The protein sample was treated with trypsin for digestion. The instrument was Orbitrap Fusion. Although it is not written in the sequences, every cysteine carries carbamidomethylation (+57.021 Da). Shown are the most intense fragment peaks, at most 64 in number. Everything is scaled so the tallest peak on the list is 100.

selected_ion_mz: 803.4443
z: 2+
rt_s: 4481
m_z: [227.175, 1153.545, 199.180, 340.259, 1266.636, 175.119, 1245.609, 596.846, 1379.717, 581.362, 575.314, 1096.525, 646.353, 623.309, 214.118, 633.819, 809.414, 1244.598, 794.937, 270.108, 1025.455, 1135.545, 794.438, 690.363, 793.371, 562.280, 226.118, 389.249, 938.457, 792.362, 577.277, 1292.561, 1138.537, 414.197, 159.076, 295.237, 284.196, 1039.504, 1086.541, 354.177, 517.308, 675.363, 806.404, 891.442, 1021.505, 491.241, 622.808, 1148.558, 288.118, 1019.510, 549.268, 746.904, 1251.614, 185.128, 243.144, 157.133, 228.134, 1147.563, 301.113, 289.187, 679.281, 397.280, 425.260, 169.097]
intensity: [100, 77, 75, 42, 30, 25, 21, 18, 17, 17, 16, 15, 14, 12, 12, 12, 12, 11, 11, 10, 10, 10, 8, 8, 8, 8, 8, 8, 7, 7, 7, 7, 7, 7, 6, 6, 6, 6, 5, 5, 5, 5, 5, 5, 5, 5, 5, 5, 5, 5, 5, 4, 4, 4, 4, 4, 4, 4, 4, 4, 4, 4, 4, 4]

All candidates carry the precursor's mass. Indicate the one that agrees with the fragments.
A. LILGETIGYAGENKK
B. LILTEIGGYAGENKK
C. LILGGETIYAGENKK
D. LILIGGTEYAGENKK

D: LILIGGTEYAGENKK. Matched b and y ion counts: 12 for A, 11 for B, 12 for C and 16 for D.

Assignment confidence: very strong
Assigned peaks: int(GT) = 159.076; a2+ = 199.180; b2+ = 227.175; int(IGG) = 228.134; int(NK) = 243.144; int(GTE-H2O) = 270.108; int(LIG) = 284.196; int(GTE) = 288.118; int(GEN) = 301.113; b3+ = 340.259; y3+ = 389.249; int(ILIG) = 397.280; y5+ = 575.314; y11++ = 577.277; y12++ = 633.819; y6+ = 646.353; y13++ = 690.363; y14++ = 746.904; prec-H2O++ = 794.438; prec-NH3++ = 794.937; y7+ = 809.414; y8+ = 938.457; y9+ = 1039.504; y10+ = 1096.525; y11-H2O+ = 1135.545; y11+ = 1153.545; y12+ = 1266.636; y13+ = 1379.717
Looks chimeric with: VNVDENQMIAGQMR (2+, m/z 802.88): y1+ = 175.119; b2+ = 214.118; y4+ = 491.241; y5+ = 562.280; y6+ = 675.363; y7+ = 806.404